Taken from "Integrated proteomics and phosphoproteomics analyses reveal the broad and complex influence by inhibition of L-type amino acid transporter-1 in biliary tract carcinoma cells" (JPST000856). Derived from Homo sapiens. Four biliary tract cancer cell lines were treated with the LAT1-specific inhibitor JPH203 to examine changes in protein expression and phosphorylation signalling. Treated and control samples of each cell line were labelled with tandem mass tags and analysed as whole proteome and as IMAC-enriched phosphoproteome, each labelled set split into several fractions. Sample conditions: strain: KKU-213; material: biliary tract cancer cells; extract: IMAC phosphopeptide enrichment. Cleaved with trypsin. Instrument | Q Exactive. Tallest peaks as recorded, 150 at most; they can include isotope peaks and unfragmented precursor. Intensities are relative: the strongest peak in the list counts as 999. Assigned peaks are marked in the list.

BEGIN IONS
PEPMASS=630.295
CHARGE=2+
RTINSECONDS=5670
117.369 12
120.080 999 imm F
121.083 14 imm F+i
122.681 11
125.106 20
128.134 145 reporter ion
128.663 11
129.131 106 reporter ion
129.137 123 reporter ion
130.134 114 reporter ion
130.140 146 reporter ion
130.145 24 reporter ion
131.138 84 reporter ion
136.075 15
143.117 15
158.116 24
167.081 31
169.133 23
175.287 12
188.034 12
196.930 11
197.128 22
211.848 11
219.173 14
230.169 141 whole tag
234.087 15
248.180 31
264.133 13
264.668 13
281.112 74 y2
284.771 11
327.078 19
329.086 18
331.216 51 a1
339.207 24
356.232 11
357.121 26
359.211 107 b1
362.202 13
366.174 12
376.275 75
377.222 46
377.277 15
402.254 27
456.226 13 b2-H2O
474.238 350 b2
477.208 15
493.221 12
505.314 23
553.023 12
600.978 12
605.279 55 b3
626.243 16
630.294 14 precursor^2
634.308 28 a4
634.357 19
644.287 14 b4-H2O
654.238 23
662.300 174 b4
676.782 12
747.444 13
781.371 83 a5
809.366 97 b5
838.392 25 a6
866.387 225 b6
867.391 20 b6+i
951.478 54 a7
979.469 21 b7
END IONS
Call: (tmt)-EDMGFGLFD (99%)
Calculated monoisotopic mass: 1258.5743 Da
Intensity explained: 81%
Bonds covered: 7 of 8
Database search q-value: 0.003
Peptide ends: one end was not made by the enzyme
Residues the ladder does not order: F8-D9